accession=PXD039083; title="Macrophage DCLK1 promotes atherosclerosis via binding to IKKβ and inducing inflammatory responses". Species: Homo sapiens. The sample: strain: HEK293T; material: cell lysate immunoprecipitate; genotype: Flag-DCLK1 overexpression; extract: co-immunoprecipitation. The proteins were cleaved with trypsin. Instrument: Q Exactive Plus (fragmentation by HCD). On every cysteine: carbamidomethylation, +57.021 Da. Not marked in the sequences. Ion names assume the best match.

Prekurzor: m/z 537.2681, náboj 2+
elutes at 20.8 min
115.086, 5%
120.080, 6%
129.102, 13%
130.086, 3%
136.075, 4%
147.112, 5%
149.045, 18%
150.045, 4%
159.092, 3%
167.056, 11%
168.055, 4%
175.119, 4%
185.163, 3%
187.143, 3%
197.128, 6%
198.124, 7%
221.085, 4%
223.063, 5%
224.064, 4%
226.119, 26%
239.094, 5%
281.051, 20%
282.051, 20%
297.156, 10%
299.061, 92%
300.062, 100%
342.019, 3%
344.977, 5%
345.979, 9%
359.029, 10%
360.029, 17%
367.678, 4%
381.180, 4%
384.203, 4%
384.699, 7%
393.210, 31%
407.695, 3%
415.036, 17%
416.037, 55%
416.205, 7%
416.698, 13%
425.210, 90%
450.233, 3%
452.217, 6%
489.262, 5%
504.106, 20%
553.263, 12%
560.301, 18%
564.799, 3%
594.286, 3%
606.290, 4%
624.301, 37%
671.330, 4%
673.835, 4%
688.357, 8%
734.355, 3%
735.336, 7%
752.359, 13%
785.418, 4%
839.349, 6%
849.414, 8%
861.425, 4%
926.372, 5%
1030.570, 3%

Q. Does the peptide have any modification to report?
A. Yes. Reportable: cyclisation to pyroglutamate on the N-terminus and oxidation on M9.

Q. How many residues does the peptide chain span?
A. 10 residues long.

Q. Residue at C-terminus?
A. K, lysine.

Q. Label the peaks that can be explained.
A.
147.112 → y1 +K
381.180 → y3 +SM(+15.99)
452.217 → y4 +A
553.263 → y5 +T
624.301 → y6 +A
752.359 → y7 +Q
849.414 → y8 +P
425.210 → y8^2+
450.233 → b4
129.102 → y1-18
130.086 → y1-17
560.301 → y6-64
606.290 → y6-18
688.357 → y7-64
734.355 → y7-18
735.336 → y7-17
367.678 → y7-18^2+
785.418 → y8-64
393.210 → y8-64^2+
416.205 → y8-18^2+
416.698 → y8-17^2+
197.128 → a2
297.156 → int. PQA

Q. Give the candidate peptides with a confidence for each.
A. (-17.03)-QIPQATASM(+15.99)K
Assignment confidence: 99%
Alternative assignments: none in contention

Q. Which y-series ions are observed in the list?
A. y1, y3, y4, y5, y6, y7 and y8.

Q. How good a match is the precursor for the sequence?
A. Compared with the calculated m/z (537.2684), the error amounts to -0.6 ppm.

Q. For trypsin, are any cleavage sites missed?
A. Missed cleavages: none.

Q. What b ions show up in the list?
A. b4.